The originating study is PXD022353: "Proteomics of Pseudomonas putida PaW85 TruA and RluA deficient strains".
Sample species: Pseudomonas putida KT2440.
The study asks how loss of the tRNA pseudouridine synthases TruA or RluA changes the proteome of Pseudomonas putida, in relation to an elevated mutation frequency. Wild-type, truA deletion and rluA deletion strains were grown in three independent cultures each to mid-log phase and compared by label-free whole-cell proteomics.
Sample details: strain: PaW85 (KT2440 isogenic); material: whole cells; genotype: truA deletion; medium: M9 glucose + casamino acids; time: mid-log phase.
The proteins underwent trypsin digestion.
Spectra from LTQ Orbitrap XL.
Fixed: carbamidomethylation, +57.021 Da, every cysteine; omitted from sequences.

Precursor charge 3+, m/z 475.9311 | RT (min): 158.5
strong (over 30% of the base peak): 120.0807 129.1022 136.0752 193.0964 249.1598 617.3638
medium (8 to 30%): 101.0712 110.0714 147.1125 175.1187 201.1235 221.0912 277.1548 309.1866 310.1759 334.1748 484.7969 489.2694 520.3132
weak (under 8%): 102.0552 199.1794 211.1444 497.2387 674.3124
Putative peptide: GYIYIAQPPLYK
Posterior probability: 99%
Mods: none | Chemical formula: C71H104N14O17 | Theoretical neutral mass: 1424.7704 Da | Precursor mass error: +0.8 ppm | Share of listed intensity explained: 81% | Bonds covered: 7 of 11 | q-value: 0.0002 | Protein match: DNA gyrase subunit B (gyrB, P13364) | Species: Pseudomonas putida | Observed mass: 1424.771 Da
Peak assignments:
m/z 101.0712: imm(Q)
m/z 129.1022: y1-18
m/z 136.0752: imm(Y)
m/z 147.1125: y1
m/z 193.0964: a2
m/z 211.1444: int(PL)
m/z 221.0912: b2
m/z 249.1598: int(YI-28)
m/z 277.1548: int(YI)
m/z 309.1866: y5^2
m/z 310.1759: y2
m/z 334.1748: b3
m/z 497.2387: b4
m/z 520.3132: y4
m/z 617.3638: y5